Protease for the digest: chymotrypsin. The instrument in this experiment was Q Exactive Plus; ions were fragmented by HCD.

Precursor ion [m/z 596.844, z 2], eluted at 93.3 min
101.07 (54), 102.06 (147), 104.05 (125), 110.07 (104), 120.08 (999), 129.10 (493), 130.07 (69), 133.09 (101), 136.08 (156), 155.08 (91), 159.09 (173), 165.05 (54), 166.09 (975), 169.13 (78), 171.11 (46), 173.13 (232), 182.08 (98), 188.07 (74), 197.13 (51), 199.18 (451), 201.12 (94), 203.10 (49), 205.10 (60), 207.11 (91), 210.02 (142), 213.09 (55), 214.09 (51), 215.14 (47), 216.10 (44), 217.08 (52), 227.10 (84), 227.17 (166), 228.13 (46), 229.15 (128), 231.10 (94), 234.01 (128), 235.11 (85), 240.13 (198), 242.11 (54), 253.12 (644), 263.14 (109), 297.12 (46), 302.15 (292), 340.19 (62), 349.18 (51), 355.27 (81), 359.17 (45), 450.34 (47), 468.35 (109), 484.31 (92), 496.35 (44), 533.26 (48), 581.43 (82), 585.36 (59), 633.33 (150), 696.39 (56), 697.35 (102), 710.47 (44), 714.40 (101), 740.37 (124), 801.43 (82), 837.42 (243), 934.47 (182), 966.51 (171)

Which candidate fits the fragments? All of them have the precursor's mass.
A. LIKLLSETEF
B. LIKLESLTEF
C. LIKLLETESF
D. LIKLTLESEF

Option C. Matched ions (b and y): 6 for A, 5 for B, 8 for C and 5 for D.

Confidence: 99%
Annotated peaks: imm(E) at 102.06 | imm(F) at 120.08 | y1+ at 166.09 | a2+ at 199.18 | internal ET-CO at 203.10 | internal ET-H2O at 213.09 | internal ES at 217.08 | b2+ at 227.17 | internal ET at 231.10 | y2-H2O+ at 235.11 | y2+ at 253.12 | b3+ at 355.27 | b4-H2O+ at 450.34 | b4+ at 468.35 | internal KLLE at 484.31 | b5+ at 581.43 | b6+ at 710.47 | y8+ at 966.51